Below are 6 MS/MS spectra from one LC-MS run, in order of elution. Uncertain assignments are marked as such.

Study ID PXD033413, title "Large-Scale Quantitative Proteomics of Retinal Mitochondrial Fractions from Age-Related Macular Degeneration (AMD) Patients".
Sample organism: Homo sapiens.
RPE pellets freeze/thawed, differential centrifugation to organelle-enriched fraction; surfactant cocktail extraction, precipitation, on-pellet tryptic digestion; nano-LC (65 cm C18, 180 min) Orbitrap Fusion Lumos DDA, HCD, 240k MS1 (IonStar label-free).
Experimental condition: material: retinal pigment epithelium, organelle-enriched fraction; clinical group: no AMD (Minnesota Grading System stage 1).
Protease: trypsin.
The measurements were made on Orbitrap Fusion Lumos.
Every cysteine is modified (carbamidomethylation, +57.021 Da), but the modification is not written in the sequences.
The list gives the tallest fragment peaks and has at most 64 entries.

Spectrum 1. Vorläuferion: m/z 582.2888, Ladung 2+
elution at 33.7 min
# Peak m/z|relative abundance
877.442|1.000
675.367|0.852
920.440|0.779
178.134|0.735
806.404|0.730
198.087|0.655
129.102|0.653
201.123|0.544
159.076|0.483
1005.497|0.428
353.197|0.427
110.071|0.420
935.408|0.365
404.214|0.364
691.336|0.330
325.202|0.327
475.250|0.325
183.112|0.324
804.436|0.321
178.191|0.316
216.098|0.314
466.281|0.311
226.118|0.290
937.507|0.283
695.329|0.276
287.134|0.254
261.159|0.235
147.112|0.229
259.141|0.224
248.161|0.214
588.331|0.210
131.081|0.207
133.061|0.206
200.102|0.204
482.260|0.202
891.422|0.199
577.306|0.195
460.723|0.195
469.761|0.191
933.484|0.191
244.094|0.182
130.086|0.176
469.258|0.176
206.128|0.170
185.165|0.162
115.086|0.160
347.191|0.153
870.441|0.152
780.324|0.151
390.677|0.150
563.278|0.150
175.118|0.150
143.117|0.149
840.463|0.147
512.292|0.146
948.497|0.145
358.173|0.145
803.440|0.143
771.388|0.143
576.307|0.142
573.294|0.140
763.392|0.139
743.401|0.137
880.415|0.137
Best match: ASGAAMSLAGAEK, probability 99%
Modifications: none; Error: -1.9 ppm; Bonds covered: 10 of 12
Fragment matches: 129.102 -> y_1-18, 130.086 -> y_1-17, 131.081 -> a_2, 147.112 -> y_1, 159.076 -> b_2, 198.087 -> b_3-18, 200.102 -> GAA internal, 216.098 -> b_3, 259.141 -> a_4, 287.134 -> b_4, 347.191 -> y_3, 358.173 -> b_5, 404.214 -> y_4, 475.250 -> y_5, 588.331 -> y_6, 675.367 -> y_7, 806.404 -> y_8, 877.442 -> y_9, 1005.497 -> y_11

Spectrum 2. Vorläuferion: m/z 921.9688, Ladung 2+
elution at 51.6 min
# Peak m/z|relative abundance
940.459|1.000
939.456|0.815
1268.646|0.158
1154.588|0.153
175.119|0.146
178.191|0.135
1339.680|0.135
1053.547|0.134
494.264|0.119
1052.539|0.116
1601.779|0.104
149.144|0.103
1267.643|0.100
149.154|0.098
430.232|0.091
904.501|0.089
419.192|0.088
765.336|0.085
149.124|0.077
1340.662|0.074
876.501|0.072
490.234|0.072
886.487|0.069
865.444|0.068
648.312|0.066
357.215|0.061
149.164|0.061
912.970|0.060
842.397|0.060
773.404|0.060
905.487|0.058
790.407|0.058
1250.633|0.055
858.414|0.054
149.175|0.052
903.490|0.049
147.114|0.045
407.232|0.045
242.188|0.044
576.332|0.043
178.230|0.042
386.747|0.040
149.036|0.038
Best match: IKDFANTIPGHGGIMDR via the M+1 peak, probability 99%
Modifications: none; Bonds covered: 8 of 16
Fragment matches: 175.119 -> y_1, 242.188 -> b_2, 357.215 -> b_3, 648.312 -> y_6, 790.407 -> b_7, 842.397 -> y_8, 903.490 -> b_8, 904.501 -> b_8+i, 912.970 -> precursor-17(2+), 939.456 -> y_9, 940.459 -> y_9+i, 1052.539 -> y_10, 1053.547 -> y_10+i, 1267.643 -> y_12, 1268.646 -> y_12+i

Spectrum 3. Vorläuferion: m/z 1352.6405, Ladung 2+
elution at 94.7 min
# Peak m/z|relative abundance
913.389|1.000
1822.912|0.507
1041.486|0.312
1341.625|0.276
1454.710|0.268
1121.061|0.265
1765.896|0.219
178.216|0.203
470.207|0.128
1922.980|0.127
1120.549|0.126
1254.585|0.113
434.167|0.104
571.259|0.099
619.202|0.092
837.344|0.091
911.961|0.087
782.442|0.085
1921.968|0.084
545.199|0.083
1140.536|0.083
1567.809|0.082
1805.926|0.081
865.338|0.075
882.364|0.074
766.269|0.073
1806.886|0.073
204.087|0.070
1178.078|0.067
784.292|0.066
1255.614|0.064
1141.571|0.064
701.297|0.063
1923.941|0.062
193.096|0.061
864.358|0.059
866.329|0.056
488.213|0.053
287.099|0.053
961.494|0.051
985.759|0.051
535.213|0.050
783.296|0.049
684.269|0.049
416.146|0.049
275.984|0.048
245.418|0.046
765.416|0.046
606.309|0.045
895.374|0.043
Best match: GYEN(deam)GNFVGPTIISNVKPNMTCYK, probability 90%
Modifications: deamidation on N4; Error: -0.3 ppm; Bonds covered: 14 of 23
Fragment matches: 193.096 -> a_2, 287.099 -> N(deam)GN internal, 434.167 -> N(deam)GNF internal, 470.207 -> y_3, 571.259 -> y_4, 619.202 -> b_6-17, 766.269 -> b_7-17, 783.296 -> b_7, 864.358 -> b_8-18, 865.338 -> b_8-17, 882.364 -> b_8, 895.374 -> y_7-18, 911.961 -> y_16(2+), 913.389 -> y_7, 961.494 -> y_17(2+), 1041.486 -> y_8, 1120.549 -> y_20(2+), 1140.536 -> y_9, 1178.078 -> y_21(2+), 1254.585 -> y_10, 1341.625 -> y_11, 1454.710 -> y_12, 1567.809 -> y_13, 1765.896 -> y_15, 1822.912 -> y_16, 1921.968 -> y_17, 1922.980 -> y_17+i

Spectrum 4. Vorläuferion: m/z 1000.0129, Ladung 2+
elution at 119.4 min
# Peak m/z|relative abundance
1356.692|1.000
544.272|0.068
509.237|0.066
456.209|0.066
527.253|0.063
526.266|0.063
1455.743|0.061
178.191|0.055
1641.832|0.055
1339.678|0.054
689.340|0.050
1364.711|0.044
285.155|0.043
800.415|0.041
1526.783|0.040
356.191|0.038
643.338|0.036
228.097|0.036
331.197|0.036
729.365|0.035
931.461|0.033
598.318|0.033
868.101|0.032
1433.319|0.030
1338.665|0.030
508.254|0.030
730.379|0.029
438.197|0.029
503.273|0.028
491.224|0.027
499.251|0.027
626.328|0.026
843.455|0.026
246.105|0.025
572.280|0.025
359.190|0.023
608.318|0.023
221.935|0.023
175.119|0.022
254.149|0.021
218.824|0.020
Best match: STGLNAVPSQILEGQ(deam)WAAR, probability 95%
Modifications: deamidation on Q15; Error: -2.9 ppm; Bonds covered: 9 of 18
Fragment matches: 175.119 -> y_1, 228.097 -> b_3-18, 246.105 -> b_3, 285.155 -> GLN internal, 331.197 -> a_4, 356.191 -> GLNA internal, 359.190 -> b_4, 456.209 -> b_5-17, 503.273 -> y_4, 526.266 -> b_6-18, 527.253 -> b_6-17, 544.272 -> b_6, 643.338 -> b_7, 689.340 -> y_6, 931.461 -> y_8, 1338.665 -> y_12-18, 1339.678 -> y_12-17, 1356.692 -> y_12, 1455.743 -> y_13, 1526.783 -> y_14

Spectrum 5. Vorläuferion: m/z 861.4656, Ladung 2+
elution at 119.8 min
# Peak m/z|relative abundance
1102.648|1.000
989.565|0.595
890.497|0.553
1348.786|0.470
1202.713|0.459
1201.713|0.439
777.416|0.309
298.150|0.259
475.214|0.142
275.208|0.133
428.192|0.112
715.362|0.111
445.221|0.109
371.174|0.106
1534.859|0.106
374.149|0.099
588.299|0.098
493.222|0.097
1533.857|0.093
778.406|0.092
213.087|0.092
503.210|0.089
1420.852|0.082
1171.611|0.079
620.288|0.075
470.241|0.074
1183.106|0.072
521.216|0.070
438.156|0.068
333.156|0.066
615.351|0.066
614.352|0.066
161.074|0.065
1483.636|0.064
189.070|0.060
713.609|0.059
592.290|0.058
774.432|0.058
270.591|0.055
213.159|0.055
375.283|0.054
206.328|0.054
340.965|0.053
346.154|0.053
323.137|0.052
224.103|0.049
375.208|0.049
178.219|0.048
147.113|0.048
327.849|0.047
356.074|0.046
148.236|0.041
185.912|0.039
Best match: GMGGAFVLVLYD(-h2o)EIKK, probability 40%; else GMGGAFVLVLYD(-h2o)ELKK, probability 40%; else GMGGAFVLVLYDE(-h2o)IKK, probability 5%
Fragment matches for the first candidate: 147.113 -> y_1, 161.074 -> a_2, 189.070 -> b_2, 213.159 -> VL internal, 275.208 -> y_2, 333.156 -> GGAF internal, 346.154 -> a_5, 374.149 -> b_5, 493.222 -> a_6, 503.210 -> b_6-18, 521.216 -> b_6, 592.290 -> a_7, 614.352 -> y_5, 620.288 -> b_7, 715.362 -> b_8-18, 777.416 -> y_6, 890.497 -> y_7, 989.565 -> y_8, 1102.648 -> y_9, 1201.713 -> y_10, 1202.713 -> y_10+i, 1348.786 -> y_11, 1533.857 -> y_14, 1534.859 -> y_14+i

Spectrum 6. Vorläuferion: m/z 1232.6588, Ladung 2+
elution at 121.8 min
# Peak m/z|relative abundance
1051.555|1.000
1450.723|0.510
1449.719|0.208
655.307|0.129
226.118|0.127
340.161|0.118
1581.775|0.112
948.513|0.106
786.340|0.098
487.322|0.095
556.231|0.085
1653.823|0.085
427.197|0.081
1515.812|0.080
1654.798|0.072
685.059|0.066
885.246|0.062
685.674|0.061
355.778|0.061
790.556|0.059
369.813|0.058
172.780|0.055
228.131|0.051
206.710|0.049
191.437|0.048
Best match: LGDIVEIAHPNDEYSPLLLQVK via the M+1 peak, probability 60%; else none of these, probability 40%
Fragment matches: 487.322 -> y_4, 948.513 -> b_9, 1515.812 -> y_13